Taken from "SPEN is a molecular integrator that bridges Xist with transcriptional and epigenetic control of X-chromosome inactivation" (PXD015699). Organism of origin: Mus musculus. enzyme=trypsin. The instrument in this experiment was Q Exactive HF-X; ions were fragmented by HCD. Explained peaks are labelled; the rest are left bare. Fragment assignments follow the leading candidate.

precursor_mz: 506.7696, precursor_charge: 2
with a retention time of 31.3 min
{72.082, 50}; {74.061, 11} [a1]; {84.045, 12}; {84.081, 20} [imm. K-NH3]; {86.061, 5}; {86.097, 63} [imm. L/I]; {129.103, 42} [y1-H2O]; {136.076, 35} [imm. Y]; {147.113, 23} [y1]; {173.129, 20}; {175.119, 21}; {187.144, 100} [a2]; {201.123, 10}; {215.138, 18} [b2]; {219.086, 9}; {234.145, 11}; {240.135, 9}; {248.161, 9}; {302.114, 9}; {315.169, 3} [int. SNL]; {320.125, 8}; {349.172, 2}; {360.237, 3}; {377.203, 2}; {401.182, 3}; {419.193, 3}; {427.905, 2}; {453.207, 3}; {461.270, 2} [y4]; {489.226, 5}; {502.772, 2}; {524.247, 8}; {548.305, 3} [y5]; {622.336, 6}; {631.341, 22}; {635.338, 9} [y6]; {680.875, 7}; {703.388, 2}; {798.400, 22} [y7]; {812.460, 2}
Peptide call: TIYSSSNLK 99%
Modified residues: none
Molecular formula: C44H73N11O16
Monoisotopic mass: 1011.5237 Da
Share of listed intensity explained: 59%
Backbone bonds with an ion: 5 of 8
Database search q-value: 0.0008
Protein's organism: Mus musculus
Measured neutral mass: 1011.525 Da
Residues whose order the peaks leave open: T1-I2, S6-L8